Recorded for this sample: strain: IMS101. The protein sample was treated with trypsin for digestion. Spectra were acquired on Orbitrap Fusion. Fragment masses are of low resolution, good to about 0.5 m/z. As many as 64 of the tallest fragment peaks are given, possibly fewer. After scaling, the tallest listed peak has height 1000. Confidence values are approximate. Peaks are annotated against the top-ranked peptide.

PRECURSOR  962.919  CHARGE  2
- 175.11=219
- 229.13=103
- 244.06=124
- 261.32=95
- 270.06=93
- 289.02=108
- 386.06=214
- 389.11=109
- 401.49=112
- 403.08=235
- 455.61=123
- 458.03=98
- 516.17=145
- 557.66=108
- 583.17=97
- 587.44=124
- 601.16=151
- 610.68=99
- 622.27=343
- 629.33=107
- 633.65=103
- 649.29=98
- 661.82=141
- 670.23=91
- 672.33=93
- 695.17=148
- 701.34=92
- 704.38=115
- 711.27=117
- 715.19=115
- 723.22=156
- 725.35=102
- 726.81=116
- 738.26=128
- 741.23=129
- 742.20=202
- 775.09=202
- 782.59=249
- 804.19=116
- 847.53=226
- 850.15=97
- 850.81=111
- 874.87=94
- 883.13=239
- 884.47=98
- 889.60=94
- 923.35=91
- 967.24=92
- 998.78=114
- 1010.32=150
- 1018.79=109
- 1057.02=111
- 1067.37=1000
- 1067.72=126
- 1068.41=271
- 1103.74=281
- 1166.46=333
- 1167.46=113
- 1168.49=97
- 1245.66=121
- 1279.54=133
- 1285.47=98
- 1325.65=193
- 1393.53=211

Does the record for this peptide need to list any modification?
Yes, this peptide carries carbamidomethylation on C3, carbamidomethylation on C9 and carbamidomethylation on C12.

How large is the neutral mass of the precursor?
1923.823 Da, calculated as (m/z − 1.00728) × 2.

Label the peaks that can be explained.
175.11 -> y1 | 244.06 -> b2 | 386.06 -> b3-H2O | 622.27 -> y5 | 741.23 -> b6-H2O | 742.20 -> b6-NH3 | 1010.32 -> y8 | 1067.37 -> y9 | 1166.46 -> y10 | 1167.46 -> y10 isotope | 1279.54 -> y11 | 1285.47 -> b11-H2O | 1393.53 -> y12

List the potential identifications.
1. ENC[Carbamidomethyl]QNLVGC[Carbamidomethyl]IDC[Carbamidomethyl]STVR | 0.99

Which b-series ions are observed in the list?
b2.

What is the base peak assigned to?
m/z 1067.37 is labelled y9, which refers to the last 9 residues (GCIDCSTVR), charge 1+.

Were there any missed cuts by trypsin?
Missed cleavages: none.

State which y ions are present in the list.
y1, y5, y8, y9, y10, y11 and y12.